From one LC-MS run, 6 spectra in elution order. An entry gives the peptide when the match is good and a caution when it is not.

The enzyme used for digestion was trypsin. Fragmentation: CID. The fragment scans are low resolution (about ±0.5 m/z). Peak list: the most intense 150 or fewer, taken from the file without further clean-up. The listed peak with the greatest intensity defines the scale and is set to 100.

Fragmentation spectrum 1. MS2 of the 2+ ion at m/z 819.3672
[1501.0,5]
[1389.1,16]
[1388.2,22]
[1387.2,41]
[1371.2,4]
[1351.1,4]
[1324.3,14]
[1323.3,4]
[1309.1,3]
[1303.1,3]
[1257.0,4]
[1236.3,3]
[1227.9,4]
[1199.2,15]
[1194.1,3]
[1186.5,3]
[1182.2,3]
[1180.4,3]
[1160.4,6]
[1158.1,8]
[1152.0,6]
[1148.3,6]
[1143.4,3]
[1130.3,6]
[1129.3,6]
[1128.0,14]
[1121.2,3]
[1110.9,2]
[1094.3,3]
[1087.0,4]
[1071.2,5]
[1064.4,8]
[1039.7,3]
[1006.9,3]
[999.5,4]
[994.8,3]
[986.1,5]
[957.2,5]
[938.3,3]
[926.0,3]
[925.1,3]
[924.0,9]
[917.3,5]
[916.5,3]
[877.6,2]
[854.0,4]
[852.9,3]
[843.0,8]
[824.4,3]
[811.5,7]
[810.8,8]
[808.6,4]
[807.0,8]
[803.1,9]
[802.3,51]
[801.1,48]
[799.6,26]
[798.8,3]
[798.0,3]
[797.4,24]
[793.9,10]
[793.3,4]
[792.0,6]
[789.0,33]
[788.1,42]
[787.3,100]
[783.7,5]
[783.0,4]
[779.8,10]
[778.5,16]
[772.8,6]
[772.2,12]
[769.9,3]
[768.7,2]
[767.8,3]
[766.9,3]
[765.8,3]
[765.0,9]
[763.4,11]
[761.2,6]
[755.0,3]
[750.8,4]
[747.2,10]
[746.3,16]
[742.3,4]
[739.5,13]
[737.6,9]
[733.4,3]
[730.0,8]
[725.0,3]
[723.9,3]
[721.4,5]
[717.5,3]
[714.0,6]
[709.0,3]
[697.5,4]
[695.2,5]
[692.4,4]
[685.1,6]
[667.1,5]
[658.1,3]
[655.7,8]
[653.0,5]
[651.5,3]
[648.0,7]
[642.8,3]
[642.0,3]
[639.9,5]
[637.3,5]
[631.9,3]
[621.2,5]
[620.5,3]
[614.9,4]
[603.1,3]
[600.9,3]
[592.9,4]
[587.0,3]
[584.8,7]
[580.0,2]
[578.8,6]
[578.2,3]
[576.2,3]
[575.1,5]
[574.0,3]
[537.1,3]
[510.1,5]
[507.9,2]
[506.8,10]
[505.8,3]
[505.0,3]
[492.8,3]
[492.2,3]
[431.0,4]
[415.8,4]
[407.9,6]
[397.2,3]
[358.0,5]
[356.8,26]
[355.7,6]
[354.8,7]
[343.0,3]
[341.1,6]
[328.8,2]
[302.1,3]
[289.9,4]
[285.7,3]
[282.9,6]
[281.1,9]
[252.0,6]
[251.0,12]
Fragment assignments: 251.0 b2+; 714.0 b7+; 723.9 y7+; 746.3 b15++; 843.0 b8+; 924.0 y9+; 925.1 y9+ iso1; 1071.2 y10+; 1128.0 y11+; 1199.2 y12+; 1387.2 y14+; 1388.2 y14+ iso1
Sequence: HISTAGM[+15.9949]EASGTSNMK
P(correct): 75%
Other possibilities: HISTAGMEASGTSNM[+15.9949]K 5%

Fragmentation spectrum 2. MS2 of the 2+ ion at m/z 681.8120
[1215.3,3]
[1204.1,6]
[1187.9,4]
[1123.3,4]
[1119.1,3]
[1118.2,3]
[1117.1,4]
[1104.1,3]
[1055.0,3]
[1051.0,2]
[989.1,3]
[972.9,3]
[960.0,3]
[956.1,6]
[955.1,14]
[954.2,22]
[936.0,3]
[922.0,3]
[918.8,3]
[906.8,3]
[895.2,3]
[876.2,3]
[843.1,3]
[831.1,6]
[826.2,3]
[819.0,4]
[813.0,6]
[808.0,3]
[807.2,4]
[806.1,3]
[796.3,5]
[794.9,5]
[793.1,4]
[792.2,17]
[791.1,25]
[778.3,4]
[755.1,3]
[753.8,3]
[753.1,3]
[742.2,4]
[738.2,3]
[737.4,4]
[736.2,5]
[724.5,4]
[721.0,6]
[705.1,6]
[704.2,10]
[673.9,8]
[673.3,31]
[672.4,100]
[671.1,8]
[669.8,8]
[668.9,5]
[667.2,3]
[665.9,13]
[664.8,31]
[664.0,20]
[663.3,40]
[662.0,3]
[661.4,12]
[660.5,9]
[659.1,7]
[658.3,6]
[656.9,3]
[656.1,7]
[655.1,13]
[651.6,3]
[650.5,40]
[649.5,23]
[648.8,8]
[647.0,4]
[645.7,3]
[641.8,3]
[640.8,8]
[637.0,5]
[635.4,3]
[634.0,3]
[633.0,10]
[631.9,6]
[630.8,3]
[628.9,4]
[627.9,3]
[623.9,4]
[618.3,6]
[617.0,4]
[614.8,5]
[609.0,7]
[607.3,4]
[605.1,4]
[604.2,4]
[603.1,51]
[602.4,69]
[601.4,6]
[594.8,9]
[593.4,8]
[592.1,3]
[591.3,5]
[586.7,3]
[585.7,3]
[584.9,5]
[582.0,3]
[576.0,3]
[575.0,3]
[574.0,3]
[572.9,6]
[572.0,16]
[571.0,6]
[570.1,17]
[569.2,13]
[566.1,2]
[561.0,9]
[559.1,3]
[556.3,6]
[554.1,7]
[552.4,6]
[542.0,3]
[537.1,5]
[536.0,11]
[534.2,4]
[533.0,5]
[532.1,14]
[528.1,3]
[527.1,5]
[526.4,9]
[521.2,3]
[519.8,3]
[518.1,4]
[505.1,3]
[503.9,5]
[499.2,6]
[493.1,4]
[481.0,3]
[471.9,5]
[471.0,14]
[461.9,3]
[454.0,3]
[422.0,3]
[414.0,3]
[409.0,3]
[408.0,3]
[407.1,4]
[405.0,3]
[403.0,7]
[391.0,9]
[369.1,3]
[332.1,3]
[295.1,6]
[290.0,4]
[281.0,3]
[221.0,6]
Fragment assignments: 290.0 y2+; 391.0 b4-H2O+; 403.0 y3+; 409.0 b4+; 532.1 y4+; 533.0 y4+ iso1; 554.1 b5-H2O+; 572.0 b5+; 572.9 b5+ iso1; 602.4 y10++; 603.1 y5+; 604.2 y5+ iso1; 659.1 b6+; 672.4 prec-H2O++; 704.2 y6+; 791.1 y7+; 831.1 b8+; 954.2 y8+; 955.1 y8+ iso1
Sequence: SASYYSTAELDR
P(correct): 99%
Mods: none; Elemental formula: C58H87N15O23; Matched intensity: 32%; Cleavages seen: 8 of 11; Specificity: one end was not made by the enzyme

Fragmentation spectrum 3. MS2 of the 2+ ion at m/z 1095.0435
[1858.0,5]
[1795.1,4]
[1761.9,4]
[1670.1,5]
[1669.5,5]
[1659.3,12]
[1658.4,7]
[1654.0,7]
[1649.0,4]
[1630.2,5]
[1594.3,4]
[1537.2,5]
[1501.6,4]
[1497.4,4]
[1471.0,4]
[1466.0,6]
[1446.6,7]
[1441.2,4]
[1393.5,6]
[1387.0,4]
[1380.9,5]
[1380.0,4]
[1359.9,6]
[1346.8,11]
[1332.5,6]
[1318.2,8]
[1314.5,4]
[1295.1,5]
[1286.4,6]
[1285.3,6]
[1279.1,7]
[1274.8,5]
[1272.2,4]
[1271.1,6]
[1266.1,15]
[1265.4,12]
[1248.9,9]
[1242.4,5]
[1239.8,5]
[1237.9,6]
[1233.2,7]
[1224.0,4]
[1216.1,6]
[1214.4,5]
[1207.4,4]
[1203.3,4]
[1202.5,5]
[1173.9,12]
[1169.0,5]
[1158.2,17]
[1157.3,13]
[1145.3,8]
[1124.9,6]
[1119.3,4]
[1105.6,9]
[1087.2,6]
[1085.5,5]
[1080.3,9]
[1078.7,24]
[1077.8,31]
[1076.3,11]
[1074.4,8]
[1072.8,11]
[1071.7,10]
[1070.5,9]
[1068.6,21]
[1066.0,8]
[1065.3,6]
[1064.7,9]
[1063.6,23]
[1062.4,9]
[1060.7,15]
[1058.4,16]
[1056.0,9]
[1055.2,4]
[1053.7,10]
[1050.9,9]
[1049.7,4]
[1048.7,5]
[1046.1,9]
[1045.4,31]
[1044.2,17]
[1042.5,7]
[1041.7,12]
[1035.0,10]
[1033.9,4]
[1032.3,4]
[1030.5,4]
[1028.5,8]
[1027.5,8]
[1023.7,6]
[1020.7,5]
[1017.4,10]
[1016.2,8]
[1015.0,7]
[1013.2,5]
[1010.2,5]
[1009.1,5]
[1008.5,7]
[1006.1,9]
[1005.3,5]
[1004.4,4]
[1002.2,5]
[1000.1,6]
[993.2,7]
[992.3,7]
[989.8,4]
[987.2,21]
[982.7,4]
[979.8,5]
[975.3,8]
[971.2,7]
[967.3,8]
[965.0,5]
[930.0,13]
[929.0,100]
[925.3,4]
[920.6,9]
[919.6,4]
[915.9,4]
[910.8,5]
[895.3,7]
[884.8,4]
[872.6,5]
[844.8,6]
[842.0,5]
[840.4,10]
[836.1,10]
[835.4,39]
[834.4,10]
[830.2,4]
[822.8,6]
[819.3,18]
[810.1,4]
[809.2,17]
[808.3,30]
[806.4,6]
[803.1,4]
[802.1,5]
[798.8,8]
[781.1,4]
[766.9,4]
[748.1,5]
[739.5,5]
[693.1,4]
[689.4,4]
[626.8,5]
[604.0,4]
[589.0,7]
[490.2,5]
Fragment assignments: 589.0 y5+; 802.1 y7+; 929.0 y18++; 987.2 y10+; 1032.3 b9+; 1044.2 y11+; 1145.3 b10+; 1157.3 y12+; 1202.5 b11+; 1203.3 b11+ iso1; 1242.4 b12-NH3+
Sequence: GFQPTPYQLLGGGANVVNHGY
P(correct): 99%
Mods: none; Elemental formula: C100H145N27O29; Matched intensity: 15%; Cleavages seen: 6 of 20; Specificity: one end was not made by the enzyme

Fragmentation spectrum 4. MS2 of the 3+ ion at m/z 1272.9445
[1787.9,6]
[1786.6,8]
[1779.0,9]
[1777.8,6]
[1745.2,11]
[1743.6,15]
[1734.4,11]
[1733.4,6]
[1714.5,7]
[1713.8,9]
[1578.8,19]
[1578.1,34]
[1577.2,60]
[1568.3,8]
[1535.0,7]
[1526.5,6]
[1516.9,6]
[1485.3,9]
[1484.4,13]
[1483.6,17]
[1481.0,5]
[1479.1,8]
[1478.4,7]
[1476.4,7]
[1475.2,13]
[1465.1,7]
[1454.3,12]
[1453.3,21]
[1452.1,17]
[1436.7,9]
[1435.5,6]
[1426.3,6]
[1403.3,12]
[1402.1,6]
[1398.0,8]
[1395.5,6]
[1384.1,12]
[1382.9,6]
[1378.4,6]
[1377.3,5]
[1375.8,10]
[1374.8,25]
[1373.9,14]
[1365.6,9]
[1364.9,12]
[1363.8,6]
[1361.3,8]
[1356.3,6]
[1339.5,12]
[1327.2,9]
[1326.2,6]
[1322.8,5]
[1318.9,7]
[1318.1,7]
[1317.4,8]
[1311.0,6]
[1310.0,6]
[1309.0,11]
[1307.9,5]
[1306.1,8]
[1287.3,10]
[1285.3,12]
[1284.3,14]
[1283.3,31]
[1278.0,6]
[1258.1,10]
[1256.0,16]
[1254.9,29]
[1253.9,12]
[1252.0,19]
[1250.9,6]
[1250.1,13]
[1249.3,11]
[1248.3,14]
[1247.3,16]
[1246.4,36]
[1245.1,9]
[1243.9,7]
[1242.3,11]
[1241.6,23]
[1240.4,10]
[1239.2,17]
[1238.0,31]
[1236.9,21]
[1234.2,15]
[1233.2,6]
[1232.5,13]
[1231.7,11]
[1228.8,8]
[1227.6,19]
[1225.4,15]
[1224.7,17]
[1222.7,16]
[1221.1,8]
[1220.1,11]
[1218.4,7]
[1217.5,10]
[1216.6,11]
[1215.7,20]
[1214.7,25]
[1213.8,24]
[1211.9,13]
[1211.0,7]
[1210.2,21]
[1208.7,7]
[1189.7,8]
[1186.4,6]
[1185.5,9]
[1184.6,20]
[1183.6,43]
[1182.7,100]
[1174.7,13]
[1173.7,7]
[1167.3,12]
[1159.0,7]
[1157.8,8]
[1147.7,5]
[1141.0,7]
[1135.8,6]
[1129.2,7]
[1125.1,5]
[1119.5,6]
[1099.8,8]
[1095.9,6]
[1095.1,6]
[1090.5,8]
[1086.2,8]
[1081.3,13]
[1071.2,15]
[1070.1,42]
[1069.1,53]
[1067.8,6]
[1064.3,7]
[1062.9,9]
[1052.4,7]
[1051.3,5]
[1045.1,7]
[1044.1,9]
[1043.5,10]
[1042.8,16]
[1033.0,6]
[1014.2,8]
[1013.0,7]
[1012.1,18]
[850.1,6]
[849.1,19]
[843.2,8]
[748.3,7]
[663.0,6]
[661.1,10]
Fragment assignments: 661.1 y7+; 663.0 b6+; 849.1 y9+; 850.1 y9+ iso1; 1012.1 y10+; 1013.0 y10+ iso1; 1069.1 y11+; 1070.1 y11+ iso1; 1182.7 y22++; 1210.2 b20++; 1246.4 y23++; 1283.3 y13+; 1284.3 y13+ iso1; 1317.4 b22++; 1339.5 y24++; 1373.9 b23++ or y25-H2O++; 1378.4 y14-H2O+; 1382.9 y25++; 1483.6 y15+; 1484.4 y15+ iso1; 1577.2 y28++; 1713.8 y31++; 1786.6 b32++
Sequence: FLETGDPQYSWQPPKDEWQSITLGYTSGTTASPK via the M+1 peak
P(correct): 90%
Mods: none; Elemental formula: C173H251N41O57; Matched intensity: 27%; Cleavages seen: 15 of 33

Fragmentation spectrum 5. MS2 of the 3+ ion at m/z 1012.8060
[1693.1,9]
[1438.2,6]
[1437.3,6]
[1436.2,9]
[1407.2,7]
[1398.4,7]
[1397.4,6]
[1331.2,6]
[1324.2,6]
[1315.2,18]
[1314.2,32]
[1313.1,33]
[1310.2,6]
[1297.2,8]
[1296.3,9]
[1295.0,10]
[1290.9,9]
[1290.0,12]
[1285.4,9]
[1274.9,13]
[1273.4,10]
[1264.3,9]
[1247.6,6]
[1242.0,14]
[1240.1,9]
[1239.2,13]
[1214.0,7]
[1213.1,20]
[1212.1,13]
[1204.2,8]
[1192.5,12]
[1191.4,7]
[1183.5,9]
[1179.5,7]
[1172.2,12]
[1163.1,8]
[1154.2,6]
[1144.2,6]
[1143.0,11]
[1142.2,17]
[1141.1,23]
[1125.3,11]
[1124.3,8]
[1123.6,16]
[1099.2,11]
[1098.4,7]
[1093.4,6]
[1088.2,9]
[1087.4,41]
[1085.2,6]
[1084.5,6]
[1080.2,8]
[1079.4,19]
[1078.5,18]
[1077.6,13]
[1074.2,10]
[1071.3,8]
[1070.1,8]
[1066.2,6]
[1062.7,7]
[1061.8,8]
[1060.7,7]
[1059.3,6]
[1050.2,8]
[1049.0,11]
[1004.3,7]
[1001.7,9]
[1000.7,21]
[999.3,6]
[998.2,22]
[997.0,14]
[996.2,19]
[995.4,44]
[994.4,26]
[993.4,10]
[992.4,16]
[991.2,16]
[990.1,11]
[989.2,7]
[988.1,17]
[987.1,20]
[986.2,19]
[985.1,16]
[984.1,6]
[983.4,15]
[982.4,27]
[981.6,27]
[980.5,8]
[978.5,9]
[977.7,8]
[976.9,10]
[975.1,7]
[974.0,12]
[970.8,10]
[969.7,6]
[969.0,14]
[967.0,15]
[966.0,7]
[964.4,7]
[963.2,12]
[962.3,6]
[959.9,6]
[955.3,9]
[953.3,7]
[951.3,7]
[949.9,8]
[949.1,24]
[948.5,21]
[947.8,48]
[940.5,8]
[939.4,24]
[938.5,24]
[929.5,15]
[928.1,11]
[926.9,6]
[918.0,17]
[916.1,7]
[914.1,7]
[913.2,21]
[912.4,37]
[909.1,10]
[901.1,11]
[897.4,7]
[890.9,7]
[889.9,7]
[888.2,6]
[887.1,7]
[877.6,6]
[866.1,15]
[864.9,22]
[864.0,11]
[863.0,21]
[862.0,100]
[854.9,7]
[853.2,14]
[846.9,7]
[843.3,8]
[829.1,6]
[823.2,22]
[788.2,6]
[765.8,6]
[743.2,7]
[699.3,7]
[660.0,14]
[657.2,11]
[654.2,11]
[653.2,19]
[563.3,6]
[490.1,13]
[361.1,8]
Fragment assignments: 361.1 y3+; 490.1 y4+; 653.2 y5+; 823.2 y7+; 862.0 y15++; 909.1 b8-H2O+; 912.4 y16++; 947.8 y17++; 995.4 y18-H2O++; 1004.3 y18++; 1141.1 b10+; 1142.2 b10+ iso1; 1172.2 y21++; 1212.1 b11+; 1239.2 y10+; 1240.1 y10+ iso1; 1273.4 b23++; 1310.2 y11+; 1313.1 b12+; 1314.2 b12+ iso1; 1397.4 y12+; 1398.4 y12+ iso1
Sequence: FAGQC[+57.0215]ESFTIATPDLSADWDGIYETLK via the M+1 peak
P(correct): 90%
Mods: carbamidomethylation on C5; Elemental formula: C136H199N31O46S; Matched intensity: 26%; Cleavages seen: 12 of 26

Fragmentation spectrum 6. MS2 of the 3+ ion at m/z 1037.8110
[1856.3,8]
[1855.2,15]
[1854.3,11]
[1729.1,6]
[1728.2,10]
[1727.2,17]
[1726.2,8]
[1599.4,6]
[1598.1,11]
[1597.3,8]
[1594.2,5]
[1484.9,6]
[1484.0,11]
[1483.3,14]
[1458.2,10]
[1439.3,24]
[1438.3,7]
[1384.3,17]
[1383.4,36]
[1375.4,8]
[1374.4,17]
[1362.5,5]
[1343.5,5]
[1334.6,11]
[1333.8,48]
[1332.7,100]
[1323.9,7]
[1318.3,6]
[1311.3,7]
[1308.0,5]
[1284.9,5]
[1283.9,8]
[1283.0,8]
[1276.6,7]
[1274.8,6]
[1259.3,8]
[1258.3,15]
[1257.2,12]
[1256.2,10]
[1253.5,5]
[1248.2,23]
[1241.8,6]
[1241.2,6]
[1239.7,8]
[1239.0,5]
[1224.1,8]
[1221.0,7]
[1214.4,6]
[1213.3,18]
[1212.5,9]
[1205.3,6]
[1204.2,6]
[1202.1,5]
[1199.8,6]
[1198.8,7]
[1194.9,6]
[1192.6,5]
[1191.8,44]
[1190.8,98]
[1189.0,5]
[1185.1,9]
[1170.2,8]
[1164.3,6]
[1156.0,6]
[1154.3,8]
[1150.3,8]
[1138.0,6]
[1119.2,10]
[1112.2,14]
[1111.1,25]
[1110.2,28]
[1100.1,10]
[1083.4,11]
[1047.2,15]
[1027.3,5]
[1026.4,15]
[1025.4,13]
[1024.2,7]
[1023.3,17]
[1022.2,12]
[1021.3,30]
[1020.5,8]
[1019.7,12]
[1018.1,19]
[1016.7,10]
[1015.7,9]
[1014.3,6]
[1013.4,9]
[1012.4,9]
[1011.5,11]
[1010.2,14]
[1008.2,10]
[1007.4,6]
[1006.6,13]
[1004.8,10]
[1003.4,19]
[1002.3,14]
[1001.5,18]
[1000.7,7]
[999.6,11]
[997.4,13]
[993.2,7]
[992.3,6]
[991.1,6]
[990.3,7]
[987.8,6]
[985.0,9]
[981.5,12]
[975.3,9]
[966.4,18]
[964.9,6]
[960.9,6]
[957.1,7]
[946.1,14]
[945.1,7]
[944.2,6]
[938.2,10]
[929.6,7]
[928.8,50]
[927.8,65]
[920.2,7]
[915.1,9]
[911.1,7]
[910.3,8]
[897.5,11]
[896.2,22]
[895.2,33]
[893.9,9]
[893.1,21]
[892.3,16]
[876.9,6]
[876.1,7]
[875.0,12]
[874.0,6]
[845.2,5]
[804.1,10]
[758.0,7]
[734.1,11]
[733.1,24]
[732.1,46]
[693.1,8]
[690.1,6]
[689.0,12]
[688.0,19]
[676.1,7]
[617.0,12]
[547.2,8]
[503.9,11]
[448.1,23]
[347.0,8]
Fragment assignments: 347.0 y3+; 448.1 y4+; 503.9 b5+; 547.2 y5+; 617.0 b6+; 688.0 b7+; 693.1 y13++; 732.1 y7+; 733.1 y7+ iso1; 874.0 b8+; 892.3 b17++; 895.2 y8+; 896.2 y8+ iso1; 927.8 b18++; 945.1 b9+; 1001.5 b19++; 1023.3 y9+; 1024.2 y9+ iso1; 1110.2 y10+; 1111.1 y10+ iso1; 1119.2 y21++; 1190.8 b22++; 1212.5 y22++; 1257.2 y11+; 1258.3 b12-H2O+; 1259.3 b12-H2O+ iso1; 1283.0 b24++; 1332.7 b25++ or y25++; 1383.4 b26++; 1483.3 b28++
Sequence: C[+39.9949]FVGGLAWATDDHALEGAFSQYGQVTEAK
P(correct): 65%